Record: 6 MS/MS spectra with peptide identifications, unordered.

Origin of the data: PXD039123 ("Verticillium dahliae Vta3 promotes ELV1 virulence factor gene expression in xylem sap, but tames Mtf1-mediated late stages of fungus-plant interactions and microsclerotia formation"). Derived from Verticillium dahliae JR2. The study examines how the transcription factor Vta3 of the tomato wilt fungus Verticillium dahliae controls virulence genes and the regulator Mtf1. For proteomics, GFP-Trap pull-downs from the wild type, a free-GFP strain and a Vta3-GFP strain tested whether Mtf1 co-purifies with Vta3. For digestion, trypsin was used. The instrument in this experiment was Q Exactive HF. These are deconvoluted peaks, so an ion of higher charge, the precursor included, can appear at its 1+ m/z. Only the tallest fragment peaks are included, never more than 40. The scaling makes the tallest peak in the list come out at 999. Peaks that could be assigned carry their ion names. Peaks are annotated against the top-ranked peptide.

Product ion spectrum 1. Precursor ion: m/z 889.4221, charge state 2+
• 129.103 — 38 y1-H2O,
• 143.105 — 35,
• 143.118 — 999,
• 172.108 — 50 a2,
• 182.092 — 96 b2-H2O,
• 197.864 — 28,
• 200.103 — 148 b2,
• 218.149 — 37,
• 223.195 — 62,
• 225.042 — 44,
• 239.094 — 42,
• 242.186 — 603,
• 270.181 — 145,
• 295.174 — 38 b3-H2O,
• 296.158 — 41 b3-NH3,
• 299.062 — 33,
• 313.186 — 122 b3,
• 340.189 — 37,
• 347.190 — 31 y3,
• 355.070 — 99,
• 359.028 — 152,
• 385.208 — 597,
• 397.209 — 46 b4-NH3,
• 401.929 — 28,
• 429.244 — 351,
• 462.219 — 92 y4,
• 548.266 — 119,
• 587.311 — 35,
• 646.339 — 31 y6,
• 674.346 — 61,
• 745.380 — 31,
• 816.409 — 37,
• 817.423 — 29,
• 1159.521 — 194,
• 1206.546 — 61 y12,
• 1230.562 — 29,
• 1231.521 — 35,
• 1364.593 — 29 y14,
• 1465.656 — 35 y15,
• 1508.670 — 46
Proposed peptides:
- QAITSAGSGC[+57.0215]QAALDAEK: 90%
Cleavages seen: 7 of 17; Neutral mass: 1776.830 Da

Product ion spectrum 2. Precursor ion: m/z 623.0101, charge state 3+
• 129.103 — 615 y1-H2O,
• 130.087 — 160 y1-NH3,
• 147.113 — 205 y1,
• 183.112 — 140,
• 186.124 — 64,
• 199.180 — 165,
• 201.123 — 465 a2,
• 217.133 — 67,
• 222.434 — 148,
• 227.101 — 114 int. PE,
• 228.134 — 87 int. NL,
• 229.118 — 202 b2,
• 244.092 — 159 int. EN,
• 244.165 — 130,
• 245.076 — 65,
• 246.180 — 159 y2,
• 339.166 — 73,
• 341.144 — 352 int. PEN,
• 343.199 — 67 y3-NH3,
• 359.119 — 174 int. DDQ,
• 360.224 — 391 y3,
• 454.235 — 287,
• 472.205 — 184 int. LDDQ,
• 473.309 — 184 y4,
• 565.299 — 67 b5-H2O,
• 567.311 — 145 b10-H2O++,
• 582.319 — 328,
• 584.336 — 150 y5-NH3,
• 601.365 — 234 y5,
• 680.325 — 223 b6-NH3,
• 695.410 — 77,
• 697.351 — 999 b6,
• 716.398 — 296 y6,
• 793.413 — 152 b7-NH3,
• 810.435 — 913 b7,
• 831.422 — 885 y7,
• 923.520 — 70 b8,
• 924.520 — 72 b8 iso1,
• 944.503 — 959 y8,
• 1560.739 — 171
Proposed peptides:
- DLKPENLLLDDQLNVK: 99%
Cleavages seen: 11 of 15; Neutral mass: 1866.008 Da

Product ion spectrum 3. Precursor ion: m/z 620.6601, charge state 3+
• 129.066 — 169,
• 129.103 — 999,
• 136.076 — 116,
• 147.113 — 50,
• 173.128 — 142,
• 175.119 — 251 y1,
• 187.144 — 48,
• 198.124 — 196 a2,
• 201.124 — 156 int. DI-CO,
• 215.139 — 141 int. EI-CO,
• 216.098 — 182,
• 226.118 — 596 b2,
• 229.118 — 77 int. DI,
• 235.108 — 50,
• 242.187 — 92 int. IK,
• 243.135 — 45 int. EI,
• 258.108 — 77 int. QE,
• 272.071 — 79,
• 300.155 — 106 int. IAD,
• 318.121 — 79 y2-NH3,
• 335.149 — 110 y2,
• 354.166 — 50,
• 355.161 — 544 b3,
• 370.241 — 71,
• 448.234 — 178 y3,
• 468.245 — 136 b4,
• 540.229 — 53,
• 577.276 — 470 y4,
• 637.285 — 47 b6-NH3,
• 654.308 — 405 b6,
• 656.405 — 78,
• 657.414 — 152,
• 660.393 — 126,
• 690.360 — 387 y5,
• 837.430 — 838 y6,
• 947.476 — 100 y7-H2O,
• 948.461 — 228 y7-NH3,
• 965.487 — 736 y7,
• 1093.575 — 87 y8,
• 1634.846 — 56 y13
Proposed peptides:
- PQEIADIKQFIEIC[+57.0215]R: 99%
Cleavages seen: 12 of 14; Neutral mass: 1858.958 Da

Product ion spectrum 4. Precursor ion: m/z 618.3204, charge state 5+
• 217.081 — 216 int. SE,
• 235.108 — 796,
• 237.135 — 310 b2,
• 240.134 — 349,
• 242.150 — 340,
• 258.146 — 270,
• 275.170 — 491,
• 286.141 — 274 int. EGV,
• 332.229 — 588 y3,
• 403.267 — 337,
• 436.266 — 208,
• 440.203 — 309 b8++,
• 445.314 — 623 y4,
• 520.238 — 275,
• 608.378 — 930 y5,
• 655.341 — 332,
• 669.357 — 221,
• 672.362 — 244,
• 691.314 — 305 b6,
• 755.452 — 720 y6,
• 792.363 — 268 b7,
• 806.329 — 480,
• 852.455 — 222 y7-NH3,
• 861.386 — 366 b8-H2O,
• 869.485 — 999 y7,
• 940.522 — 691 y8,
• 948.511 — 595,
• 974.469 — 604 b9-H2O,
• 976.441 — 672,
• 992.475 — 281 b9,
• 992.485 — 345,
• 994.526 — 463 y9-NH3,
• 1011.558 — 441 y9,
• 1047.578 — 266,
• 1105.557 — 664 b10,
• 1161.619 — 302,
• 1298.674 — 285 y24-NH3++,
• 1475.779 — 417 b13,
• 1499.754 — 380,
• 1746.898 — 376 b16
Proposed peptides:
- HVTHSETSLIKIEGVDNTDAANFYLGKK: 99%
Cleavages seen: 15 of 27; Neutral mass: 3086.566 Da

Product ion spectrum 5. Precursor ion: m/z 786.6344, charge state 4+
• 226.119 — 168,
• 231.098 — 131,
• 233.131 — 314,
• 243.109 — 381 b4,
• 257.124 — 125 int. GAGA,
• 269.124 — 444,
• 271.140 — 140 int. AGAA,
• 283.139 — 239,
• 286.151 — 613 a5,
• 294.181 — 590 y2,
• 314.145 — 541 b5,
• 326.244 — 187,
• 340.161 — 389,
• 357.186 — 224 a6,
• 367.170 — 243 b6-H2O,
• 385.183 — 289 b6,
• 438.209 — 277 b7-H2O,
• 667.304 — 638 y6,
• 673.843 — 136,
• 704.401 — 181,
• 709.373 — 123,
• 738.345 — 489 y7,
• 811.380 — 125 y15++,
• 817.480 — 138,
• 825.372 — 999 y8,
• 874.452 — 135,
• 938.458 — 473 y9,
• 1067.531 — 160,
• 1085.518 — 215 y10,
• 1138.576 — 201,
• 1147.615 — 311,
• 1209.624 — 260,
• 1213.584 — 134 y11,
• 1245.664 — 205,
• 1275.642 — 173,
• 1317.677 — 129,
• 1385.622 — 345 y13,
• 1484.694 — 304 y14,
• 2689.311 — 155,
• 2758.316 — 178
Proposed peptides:
- GGAGAAAGEPIRGENTLHVGDQFLSAGSNDFK: 90%
Cleavages seen: 13 of 31; Neutral mass: 3142.508 Da

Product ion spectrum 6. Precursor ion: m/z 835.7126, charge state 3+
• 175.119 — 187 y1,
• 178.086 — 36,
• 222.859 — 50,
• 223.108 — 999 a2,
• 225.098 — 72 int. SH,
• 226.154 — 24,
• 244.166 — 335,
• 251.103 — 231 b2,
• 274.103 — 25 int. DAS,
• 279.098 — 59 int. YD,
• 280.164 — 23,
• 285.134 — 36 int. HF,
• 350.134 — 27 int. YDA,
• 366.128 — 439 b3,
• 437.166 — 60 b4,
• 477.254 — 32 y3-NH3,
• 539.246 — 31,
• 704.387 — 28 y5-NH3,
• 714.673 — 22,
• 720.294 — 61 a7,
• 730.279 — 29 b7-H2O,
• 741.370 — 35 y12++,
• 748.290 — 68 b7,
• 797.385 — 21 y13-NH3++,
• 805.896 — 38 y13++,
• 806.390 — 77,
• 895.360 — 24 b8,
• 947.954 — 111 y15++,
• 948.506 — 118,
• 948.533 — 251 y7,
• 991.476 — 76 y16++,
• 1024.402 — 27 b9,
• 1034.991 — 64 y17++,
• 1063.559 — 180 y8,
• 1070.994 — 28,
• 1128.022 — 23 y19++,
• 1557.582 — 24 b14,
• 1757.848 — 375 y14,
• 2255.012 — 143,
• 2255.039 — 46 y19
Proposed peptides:
- SYDASSHFETTTDDVQNIYRR: 99%
Cleavages seen: 11 of 20; Neutral mass: 2504.116 Da